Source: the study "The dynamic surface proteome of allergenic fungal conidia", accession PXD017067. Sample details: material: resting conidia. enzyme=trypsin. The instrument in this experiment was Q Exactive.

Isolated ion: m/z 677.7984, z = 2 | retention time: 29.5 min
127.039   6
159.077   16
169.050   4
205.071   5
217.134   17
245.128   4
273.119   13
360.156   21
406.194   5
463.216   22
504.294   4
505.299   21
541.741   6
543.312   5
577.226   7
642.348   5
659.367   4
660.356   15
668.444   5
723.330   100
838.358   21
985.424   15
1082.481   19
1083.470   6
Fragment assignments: {"y4": 406.19, "y5": 463.22, "y7": 723.33, "y8": 838.36, "y9": 985.42, "y10": 1082.48, "y10^2+": 541.74, "b2": 159.08, "b3": 273.12, "a3": 245.13, "int PFD": 360.16, "int PYGSGD": 577.23}
Rank 1: TGNPFDPYGSGDK
Reliability: very high
Formula: C59H83N15O22; Theoretical neutral mass: 1353.5837 Da; Precursor error: -1.1 ppm; Intensity explained: 72%; Bond coverage: 7 of 12; Protein: Cytosolic Cu/Zn superoxide dismutase, putative (AFUA_1G11640, Q4WSU0); Residues: 103-115; Neutral mass: 1353.582 Da; Order taken from the database: T1-G2, P7-Y8, S10-K13